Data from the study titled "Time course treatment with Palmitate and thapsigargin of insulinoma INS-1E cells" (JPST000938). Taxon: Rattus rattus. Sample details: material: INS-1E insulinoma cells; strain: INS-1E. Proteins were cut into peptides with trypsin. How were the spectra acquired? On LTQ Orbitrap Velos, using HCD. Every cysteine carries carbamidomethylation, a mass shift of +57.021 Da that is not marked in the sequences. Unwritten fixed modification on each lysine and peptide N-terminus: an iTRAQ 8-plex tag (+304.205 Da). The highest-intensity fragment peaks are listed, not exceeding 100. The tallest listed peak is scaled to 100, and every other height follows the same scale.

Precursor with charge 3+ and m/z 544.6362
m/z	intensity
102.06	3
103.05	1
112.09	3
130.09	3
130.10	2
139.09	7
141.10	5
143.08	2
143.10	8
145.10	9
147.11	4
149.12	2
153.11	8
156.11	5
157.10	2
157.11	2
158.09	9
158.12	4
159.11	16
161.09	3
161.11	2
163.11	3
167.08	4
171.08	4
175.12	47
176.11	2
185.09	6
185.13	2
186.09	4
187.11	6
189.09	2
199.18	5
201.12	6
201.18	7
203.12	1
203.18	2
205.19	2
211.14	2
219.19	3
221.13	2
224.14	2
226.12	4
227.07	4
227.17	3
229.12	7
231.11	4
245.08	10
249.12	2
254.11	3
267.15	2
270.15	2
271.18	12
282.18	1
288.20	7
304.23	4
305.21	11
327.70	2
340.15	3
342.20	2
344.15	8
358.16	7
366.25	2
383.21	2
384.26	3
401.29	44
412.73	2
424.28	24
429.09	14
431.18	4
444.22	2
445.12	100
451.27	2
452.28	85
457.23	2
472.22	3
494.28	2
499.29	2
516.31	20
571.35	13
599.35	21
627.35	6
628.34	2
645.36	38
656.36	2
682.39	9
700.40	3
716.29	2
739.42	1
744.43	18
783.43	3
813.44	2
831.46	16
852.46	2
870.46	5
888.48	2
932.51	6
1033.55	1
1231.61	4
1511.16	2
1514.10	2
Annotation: 102.06 -> immonium E | 112.09 -> immonium R-NH3 | 157.11 -> y1-H2O | 158.09 -> y1-NH3 | 159.11 -> internal SV-CO | 161.09 -> internal TS-CO | 171.08 -> internal TS-H2O | 175.12 -> y1 | 187.11 -> internal SV | 189.09 -> internal TS | 199.18 -> internal LL-CO | 201.12 -> internal VE-CO | 221.13 -> internal FT-CO | 227.07 -> internal ED-H2O | 227.17 -> internal LL | 229.12 -> internal VE | 231.11 -> internal FT-H2O | 245.08 -> internal ED | 249.12 -> internal FT | 271.18 -> y2-NH3 | 288.20 -> y2 | 305.21 -> whole tag | 340.15 -> internal EDL-H2O | 342.20 -> internal DLL | 344.15 -> internal VED | 358.16 -> internal EDL | 384.26 -> y3-NH3 | 401.29 -> y3 | 424.28 -> a1 | 431.18 -> internal SVED | 452.28 -> b1 | 457.23 -> internal VEDL | 499.29 -> y4-NH3 | 516.31 -> y4 | 571.35 -> a2 | 599.35 -> b2 | 627.35 -> y5-H2O | 628.34 -> y5-H2O iso1 | 645.36 -> y5 | 682.39 -> b3-H2O | 700.40 -> b3 | 744.43 -> y6 | 783.43 -> b4-H2O | 813.44 -> y7-H2O | 831.46 -> y7 | 870.46 -> b5-H2O | 888.48 -> b5 | 932.51 -> y8 | 1033.55 -> y9 | 1231.61 -> b8
Best hit: FFTTSVEDLLR
Match probability: 0.99
Other candidates: none
Molecular formula: C68[13C]7H118N17[15N]O22
Mass error: -0.3 ppm
Intensity explained: 67%
Cleavages seen: 10 of 10
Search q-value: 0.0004
Protein match: Nesprin-2 (Syne2, A0A8I5ZNW6)